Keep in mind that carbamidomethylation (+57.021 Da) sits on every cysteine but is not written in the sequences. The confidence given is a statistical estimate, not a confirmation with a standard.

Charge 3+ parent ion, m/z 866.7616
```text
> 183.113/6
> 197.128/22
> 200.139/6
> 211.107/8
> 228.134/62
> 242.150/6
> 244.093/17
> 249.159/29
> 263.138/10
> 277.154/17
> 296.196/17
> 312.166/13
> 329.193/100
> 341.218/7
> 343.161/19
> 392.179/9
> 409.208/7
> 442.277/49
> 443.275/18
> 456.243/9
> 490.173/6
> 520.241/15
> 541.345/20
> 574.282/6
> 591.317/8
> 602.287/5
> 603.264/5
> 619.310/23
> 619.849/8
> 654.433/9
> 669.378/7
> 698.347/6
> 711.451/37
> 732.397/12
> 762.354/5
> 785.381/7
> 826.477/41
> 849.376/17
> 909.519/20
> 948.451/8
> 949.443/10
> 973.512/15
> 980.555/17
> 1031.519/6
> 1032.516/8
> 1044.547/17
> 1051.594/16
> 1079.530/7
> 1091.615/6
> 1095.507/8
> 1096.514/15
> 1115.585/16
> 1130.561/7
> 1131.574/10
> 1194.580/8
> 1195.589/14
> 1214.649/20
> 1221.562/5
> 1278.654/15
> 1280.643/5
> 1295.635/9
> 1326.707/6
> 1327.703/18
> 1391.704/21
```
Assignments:
329.193: y3
442.277: y4
541.345: y5
654.433: y6
711.451: y7
826.477: y8
973.512: y9
1044.547: y10
1115.585: y11
1278.654: y12
277.154: b2
392.179: b3
520.241: b4
619.310: b5
732.397: b6
1221.562: b11
312.166: y3-NH3
909.519: y9-CH4SO
980.555: y10-CH4SO
1051.594: y11-CH4SO
1214.649: y12-CH4SO
1031.519: y20-NH3++
602.287: b5-NH3
249.159: a2
591.317: a5
200.139: int(QV-CO)
228.134: int(QV)
244.093: int(DQ)
263.138: int(VY)
341.218: int(QVI)
343.161: int(DQV)
456.243: int(IDQV)
Peptide: YIDQVIGGTNCVYAAM(+15.99)N(+0.98)GLVLPGR, 99%
Molecular formula: C113H180N30O36S2; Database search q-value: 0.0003; Source protein: Fused malic enzyme oxidoreductase phosphotransacetylase (maeB1, Q1LIV8); Protein's organism: Cupriavidus metallidurans; Precursor neutral mass: 2597.263 Da; Order not fixed by the main ion series: Y1-I2, G7-C11, P22-R24

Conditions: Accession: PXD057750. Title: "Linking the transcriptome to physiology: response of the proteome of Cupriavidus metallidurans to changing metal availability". Sampled organism(s): Cupriavidus metallidurans CH34. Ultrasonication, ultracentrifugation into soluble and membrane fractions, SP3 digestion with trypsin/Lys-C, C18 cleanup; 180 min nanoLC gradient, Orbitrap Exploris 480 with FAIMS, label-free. Recorded for this sample: medium: Tris-buffered mineral salt medium with sodium gluconate. Enzyme: trypsin. Fragmentation was carried out by HCD, with Orbitrap Exploris 480 as the instrument.